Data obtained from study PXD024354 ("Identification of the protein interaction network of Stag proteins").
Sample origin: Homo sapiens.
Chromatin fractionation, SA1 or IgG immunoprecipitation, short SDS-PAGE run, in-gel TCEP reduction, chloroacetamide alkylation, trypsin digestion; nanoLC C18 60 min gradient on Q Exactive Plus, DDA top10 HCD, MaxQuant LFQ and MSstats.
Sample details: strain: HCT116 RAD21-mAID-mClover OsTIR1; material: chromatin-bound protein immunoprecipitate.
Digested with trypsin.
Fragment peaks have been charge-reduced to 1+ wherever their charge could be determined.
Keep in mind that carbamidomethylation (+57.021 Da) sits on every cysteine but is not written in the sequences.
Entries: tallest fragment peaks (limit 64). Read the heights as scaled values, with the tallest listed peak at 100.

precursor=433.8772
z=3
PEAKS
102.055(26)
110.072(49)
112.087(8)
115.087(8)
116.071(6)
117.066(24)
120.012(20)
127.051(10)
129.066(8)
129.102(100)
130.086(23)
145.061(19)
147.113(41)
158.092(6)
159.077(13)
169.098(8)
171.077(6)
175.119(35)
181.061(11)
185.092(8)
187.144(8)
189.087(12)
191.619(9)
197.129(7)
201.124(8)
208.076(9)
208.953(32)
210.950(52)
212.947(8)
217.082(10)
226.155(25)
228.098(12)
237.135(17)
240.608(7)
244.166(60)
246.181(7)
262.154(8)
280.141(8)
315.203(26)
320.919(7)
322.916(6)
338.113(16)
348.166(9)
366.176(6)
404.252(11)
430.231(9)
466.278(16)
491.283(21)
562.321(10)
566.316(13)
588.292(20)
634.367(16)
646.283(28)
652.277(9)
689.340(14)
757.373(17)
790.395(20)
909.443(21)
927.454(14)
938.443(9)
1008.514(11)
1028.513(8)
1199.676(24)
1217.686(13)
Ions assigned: 129.10 y1-H2O | 244.17 y2 | 110.07 immonium H | 147.11 y1 | 315.20 y3 | 102.06 immonium E | 226.16 y2-H2O | 117.07 a2 | 130.09 y1-NH3 | 909.44 y9-H2O | 790.40 y8 | 145.06 b2 | 689.34 y7 | 927.45 y9 | 1008.51 y10-H2O | 127.05 b2-H2O | 348.17 int(EVH-H2O) | 430.23 y4 | 366.18 int(EVH)
Sequence: GSEVHTTSADAPK
Certainty: confident
Theoretical neutral mass: 1298.6103 Da
Explained intensity: 46%
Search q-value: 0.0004
Organism: Homo sapiens
Order taken from the database: G1-S2, E3-V4, T7-A9